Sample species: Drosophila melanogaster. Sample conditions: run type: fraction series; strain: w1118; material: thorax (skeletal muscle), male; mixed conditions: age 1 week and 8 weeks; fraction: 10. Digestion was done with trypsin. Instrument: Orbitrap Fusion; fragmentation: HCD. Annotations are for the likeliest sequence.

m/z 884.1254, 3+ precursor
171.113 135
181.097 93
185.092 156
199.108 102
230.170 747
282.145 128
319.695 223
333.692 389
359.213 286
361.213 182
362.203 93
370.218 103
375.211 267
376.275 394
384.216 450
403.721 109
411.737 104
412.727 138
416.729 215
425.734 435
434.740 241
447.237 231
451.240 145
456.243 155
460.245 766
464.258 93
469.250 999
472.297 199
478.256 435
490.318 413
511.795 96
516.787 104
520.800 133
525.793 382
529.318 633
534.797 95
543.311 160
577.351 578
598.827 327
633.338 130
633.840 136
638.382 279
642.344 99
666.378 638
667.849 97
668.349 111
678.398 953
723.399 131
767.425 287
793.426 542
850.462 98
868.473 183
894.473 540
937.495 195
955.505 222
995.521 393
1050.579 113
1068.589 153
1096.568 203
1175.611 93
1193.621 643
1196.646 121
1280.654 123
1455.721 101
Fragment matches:
376.275 y1 +K(tmt)
490.318 y2 +N
577.351 y3 +S
678.398 y4 +T
793.426 y5 +D
894.473 y6 +T
995.521 y7 +T
1096.568 y8 +T
1193.621 y9 +P
1280.654 y10 +S
359.213 b1 +(tmt)-E
472.297 b2 +L
529.318 b3 +G
666.378 b4 +H
333.692 b4++
767.425 b5 +T
384.216 b5++
868.473 b6 +T
434.740 b6++
955.505 b7 +S
478.256 b7++
1068.589 b8 +L
534.797 b8++
1196.646 b9 +Q
598.827 b9++
642.344 b10++ +S
1175.611 y9-H2O
375.211 b5-H2O++
850.462 b6-H2O
425.734 b6-H2O++
937.495 b7-H2O
469.250 b7-H2O++
1050.579 b8-H2O
525.793 b8-H2O++
633.338 b10-H2O++
638.382 a4
171.113 internal LG
181.097 internal PT-H2O
185.092 internal SP
199.108 internal PT
230.170 intact tag
633.840 b10-H2O++ iso1
Best match: (tmt)-ELGHTTSLQSSSPTTTDTSNK(tmt)
Confidence: 99%
Elemental formula: C104[13C]8H186N28[15N]2O43
Calculated mass: 2649.3499 Da
Precursor mass error: +1.7 ppm
Share of listed intensity explained: 79%
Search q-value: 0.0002
Residues whose order the peaks leave open: none